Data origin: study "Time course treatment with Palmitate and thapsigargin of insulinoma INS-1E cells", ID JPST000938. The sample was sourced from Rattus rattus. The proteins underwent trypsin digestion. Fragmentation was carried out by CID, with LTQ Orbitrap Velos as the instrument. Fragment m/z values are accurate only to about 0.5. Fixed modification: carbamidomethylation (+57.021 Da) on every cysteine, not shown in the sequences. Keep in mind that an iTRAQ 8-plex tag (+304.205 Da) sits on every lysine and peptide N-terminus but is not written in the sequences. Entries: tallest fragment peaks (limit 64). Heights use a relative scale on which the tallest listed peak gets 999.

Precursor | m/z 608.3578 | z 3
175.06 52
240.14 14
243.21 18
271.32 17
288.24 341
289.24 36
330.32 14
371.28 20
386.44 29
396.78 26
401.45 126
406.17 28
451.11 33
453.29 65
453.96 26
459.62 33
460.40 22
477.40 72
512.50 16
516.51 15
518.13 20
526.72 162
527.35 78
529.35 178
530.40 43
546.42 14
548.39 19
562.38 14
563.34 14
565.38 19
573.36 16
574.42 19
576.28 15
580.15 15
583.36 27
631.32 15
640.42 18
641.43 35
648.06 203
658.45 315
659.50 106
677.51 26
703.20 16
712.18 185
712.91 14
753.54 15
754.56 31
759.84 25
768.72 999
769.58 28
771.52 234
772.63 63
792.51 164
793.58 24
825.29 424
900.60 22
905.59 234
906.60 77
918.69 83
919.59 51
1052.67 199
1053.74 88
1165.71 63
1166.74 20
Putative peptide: TALSDLFLEQLLR
ID confidence: very high, 99%
Alternative assignments: none found
Chemical formula: C76[13C]7H139N20[15N]O24 | Matched intensity: 86% | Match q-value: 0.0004 | Measured neutral mass: 1822.052 Da | Order not shown by the fragments: L3-S4
Peak identities: 175.06 is y1; 288.24 is y2; 386.44 is y6^2+; 401.45 is y3; 406.17 is b1; 453.29 is b6^2+; 477.40 is b2; 526.72 is b7^2+; 529.35 is y4; 530.40 is y4 13C; 583.36 is b8^2+; 641.43 is y5-NH3; 648.06 is b9^2+; 658.45 is y5; 677.51 is b4; 712.18 is b10^2+; 754.56 is y6-NH3; 768.72 is b11^2+; 771.52 is y6; 772.63 is y6 13C; 792.51 is b5; 793.58 is b5 13C; 825.29 is b12^2+; 900.60 is y7-H2O; 905.59 is b6; 906.60 is b6 13C; 918.69 is y7; 919.59 is y7 13C; 1052.67 is b7; 1053.74 is b7 13C; 1165.71 is b8; 1166.74 is b8 13C